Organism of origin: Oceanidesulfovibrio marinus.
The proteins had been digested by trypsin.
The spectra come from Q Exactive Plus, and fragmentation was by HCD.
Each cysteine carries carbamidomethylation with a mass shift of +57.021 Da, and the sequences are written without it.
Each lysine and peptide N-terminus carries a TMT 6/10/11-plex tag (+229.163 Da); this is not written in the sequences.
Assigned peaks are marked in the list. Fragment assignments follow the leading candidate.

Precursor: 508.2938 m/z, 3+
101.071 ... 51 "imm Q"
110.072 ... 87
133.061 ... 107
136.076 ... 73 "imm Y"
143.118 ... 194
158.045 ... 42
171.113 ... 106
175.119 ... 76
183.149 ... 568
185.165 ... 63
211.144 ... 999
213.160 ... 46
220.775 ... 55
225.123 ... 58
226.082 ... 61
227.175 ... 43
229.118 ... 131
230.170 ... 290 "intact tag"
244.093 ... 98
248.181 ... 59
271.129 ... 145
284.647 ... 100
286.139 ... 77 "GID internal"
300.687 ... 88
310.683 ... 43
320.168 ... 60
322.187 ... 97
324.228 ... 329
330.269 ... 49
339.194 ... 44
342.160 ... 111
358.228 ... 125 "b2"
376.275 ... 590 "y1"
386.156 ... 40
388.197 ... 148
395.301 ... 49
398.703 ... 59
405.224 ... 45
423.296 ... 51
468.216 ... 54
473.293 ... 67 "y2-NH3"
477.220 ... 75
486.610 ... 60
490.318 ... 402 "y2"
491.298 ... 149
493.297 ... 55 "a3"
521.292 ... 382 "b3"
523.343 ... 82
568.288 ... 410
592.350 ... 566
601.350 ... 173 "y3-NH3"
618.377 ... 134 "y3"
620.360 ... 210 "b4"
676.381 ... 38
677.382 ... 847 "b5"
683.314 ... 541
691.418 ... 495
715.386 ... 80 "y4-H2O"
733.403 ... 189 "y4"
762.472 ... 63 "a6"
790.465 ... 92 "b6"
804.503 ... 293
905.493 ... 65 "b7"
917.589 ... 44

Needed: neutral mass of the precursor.
With 1.00728 as the proton mass, (m/z − 1.00728) × 3 = 1521.860 Da.

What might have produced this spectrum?
GAYVGIDQNK
Chance of being right: 0.99

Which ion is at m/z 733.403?
m/z 733.403: y4, the last 4 residues (DQNK), charge 1+.